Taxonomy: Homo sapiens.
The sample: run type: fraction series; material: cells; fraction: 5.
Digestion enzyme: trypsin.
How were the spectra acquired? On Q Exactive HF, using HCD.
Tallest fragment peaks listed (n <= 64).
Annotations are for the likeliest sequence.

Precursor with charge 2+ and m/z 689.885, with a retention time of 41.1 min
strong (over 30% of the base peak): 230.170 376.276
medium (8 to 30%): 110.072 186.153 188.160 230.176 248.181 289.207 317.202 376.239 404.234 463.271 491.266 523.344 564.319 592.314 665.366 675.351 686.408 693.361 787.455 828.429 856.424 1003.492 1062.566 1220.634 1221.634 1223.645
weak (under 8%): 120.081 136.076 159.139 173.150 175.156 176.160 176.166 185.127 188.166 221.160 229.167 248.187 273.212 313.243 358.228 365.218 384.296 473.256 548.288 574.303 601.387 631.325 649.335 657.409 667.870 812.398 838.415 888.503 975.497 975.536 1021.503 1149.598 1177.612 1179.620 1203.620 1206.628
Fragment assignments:
- y1, 376.276
- y2, 523.344
- y3, 686.408
- y4, 787.455
- y5, 888.503
- y6, 975.536
- y7, 1062.566
- b1, 317.202
- b2, 404.234
- b3, 491.266
- b4, 592.314
- b5, 693.361
- b6, 856.424
- b7, 1003.492
- b3-H2O, 473.256
- b4-H2O, 574.303
- b5-H2O, 675.351
- b6-H2O, 838.415
- a1, 289.207
- a2, 376.239
- a3, 463.271
- a4, 564.319
- a5, 665.366
- a6, 828.429
- a7, 975.497
- imm. F, 120.081
- imm. Y, 136.076
- whole tag, 230.170
Assignment: [TMT6plex]-SSSTTYFK[TMT6plex]
Estimated confidence: 99%
Mods: a TMT 6/10/11-plex tag on the N-terminus and a TMT 6/10/11-plex tag on K8 | Protein match: Adhesion G-protein coupled receptor G6 (ADGRG6, Q86SQ4) | Protein's organism: Homo sapiens